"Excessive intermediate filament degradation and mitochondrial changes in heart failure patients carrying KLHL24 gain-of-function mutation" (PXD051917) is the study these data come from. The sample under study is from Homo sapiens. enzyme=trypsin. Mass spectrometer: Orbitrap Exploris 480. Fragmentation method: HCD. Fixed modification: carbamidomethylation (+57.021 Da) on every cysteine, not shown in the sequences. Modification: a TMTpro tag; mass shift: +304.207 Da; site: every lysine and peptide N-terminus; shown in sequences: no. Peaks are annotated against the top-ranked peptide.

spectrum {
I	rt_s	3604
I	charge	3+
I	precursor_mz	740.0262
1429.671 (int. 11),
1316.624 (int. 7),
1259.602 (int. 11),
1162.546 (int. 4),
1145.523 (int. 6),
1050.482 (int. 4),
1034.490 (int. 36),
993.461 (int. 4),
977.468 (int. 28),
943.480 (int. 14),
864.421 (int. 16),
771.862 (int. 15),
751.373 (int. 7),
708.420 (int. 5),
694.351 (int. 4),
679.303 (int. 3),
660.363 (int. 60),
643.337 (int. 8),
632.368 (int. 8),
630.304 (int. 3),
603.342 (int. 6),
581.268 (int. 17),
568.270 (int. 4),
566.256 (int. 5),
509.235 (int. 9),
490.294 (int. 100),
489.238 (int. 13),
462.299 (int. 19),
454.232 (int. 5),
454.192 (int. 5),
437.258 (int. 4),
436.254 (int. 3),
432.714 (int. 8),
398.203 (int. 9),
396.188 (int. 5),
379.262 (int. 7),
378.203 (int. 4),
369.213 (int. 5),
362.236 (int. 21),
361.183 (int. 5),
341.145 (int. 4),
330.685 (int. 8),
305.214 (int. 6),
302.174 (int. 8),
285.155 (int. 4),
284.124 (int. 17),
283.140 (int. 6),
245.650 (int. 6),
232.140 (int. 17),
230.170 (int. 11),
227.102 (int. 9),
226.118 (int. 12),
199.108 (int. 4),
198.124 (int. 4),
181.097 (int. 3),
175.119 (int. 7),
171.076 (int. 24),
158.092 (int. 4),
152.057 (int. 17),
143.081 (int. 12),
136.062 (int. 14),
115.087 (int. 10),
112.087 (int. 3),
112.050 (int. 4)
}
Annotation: 175.119 (y1 +R), 232.140 (y2 +G), 361.183 (y3 +E), 181.097 (y3++), 581.268 (y5 +GY), 694.351 (y6 +I), 751.373 (y7 +G), 864.421 (y8 +P[Oxidation]), 432.714 (y8++), 977.468 (y9 +P[Oxidation]), 489.238 (y9++), 1034.490 (y10 +G), 1162.546 (y11 +Q), 362.236 (b1 +G), 490.294 (b2 +Q), 603.342 (b3 +P[Oxidation]), 660.363 (b4 +G), 943.480 (b7 +P[Oxidation]P[Oxidation]G), 158.092 (y1-NH3), 509.235 (y10-NH3++), 1145.523 (y11-NH3), 643.337 (b4-NH3), 462.299 (a2), 632.368 (a4), 143.081 (int(P[Oxidation]G-CO)), 171.076 (int(P[Oxidation]G)), 199.108 (int(P[Oxidation]P[Oxidation]-CO)), 227.102 (int(P[Oxidation]P[Oxidation])), 284.124 (int(P[Oxidation]GP[Oxidation])), 341.145 (int(GP[Oxidation]P[Oxidation]G)), 454.192 (int(P[Oxidation]GP[Oxidation]P[Oxidation]G)), 454.232 (int(P[Oxidation]P[Oxidation]GIG)), 112.087 (R-NH3 immonium), 305.214 (tag ion)
Top candidate: GQP[Oxidation]GP[Oxidation]P[Oxidation]GP[Oxidation]QGP[Oxidation]P[Oxidation]GIGYEGR
P(correct): 0.75
Alternatives: none of these 0.25
Measured neutral mass: 2217.057 Da